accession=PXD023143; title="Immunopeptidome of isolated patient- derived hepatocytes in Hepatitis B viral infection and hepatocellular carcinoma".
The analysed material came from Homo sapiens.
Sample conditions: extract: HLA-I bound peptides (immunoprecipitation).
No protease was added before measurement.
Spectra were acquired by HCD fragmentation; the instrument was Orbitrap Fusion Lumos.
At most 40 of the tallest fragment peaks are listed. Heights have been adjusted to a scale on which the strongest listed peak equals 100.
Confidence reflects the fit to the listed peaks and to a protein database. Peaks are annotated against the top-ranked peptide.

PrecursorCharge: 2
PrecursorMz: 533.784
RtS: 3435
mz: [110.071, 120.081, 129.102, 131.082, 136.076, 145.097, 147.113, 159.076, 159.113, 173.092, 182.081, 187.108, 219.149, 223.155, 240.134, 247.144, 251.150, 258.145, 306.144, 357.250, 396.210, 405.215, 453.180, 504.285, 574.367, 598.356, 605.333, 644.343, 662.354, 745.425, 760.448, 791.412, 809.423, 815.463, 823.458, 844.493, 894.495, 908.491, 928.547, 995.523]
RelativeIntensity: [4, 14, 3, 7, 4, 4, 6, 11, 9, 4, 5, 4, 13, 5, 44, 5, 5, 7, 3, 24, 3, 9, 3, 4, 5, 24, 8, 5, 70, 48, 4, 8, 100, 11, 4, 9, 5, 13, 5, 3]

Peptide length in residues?
Length: 10 residues.

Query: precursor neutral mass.
The m/z less the proton mass (1.00728), all multiplied by 2, is 1065.553 Da.

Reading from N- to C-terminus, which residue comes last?
Lysine, K.

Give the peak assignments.
147.113 [y(1)]; 357.250 [y(3)]; 504.285 [y(4)]; 605.333 [y(5)]; 662.354 [y(6)]; 809.423 [y(7)]; 908.491 [y(8)]; 995.523 [y(9)]; 159.076 [b(2)]; 258.145 [b(3)]; 405.215 [b(4)]; 129.102 [y(1)-H2O]; 598.356 [y(6)-CH4SO]; 644.343 [y(6)-H2O]; 745.425 [y(7)-CH4SO]; 791.412 [y(7)-H2O]; 396.210 [y(7)-H2O++]; 844.493 [y(8)-CH4SO]; 240.134 [b(3)-H2O]; 131.082 [a(2)]; 159.113 [internal SV-CO]; 187.108 [internal SV]; 219.149 [internal VF-CO]; 247.144 [internal VF]; 306.144 [internal FGT]; 453.180 [internal FGTM[Oxidation]]; 120.081 [imm(F)]

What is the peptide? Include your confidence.
ASVFGTM[Oxidation]PLK
Chance of being right: 99%
Other possibilities: n/a

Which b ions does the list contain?
b2, b3 and b4.